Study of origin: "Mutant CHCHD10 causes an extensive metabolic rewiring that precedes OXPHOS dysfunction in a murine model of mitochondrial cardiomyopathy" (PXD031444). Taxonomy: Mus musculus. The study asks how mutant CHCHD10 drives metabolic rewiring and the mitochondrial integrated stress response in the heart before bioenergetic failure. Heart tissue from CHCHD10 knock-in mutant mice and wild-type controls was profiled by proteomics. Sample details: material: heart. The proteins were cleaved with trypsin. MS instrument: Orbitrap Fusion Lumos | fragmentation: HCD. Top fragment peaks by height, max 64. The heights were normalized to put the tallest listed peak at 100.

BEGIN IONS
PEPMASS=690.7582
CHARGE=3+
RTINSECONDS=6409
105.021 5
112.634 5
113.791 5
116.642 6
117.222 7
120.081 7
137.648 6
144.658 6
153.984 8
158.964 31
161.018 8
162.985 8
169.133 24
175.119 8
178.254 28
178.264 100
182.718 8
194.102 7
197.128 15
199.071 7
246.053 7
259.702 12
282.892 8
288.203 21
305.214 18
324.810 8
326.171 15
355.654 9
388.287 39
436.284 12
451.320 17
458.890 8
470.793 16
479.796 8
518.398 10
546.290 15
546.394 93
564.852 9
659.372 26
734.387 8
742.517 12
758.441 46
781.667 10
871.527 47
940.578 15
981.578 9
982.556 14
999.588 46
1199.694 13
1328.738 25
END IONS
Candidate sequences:
#1 K[+304.2071]LPVESIQIVLEELR	95%
Intensity explained: 57%
Bonds covered: 11 of 14
Protein: Vacuolar protein-sorting-associated protein 25 (Vps25, Q9CQ80)
Location: 68-82
Organism: Mus musculus
Measured neutral mass: 2069.253 Da
Order not shown by the fragments: K1-L2, P3-V4
Ions assigned: 175.12 y1, 288.20 y2, 546.29 y4, 659.37 y5, 758.44 y6, 871.53 y7, 999.59 y8, 1199.69 y10, 1328.74 y11, 546.39 b2, 742.52 b4, 436.28 b5^2, 479.80 b6^2, 981.58 y8-H2O, 982.56 y8-NH3, 940.58 b6-H2O, 470.79 b6-H2O^2, 518.40 a2, 169.13 internal PV-CO, 197.13 internal PV, 326.17 internal PVE, 305.21 cleaved tag